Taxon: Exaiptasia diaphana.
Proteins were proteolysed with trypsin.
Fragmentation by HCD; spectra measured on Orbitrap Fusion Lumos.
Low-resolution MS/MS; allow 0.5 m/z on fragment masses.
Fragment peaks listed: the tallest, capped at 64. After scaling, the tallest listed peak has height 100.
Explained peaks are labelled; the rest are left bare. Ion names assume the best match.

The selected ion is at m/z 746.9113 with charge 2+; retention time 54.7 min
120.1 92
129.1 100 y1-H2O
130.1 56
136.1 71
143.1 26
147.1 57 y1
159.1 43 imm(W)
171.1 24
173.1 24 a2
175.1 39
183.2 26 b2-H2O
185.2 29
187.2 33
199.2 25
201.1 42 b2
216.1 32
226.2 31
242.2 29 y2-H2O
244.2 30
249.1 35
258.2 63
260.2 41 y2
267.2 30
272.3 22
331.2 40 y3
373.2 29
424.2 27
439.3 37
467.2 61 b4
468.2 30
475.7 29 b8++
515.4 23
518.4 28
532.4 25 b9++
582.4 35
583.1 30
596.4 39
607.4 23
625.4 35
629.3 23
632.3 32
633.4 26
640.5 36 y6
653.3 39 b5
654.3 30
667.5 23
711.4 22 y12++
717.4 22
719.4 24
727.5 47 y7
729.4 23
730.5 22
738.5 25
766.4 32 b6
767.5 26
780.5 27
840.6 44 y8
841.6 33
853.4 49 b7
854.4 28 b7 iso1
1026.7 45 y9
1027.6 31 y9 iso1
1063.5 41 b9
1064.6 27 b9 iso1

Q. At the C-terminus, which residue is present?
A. Lysine [K].

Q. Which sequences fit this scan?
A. AEEHWLSPLVALK, near certain

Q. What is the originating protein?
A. Sodium/potassium-transporting ATPase subunit beta (A0A913XFG6), residues 229 to 241.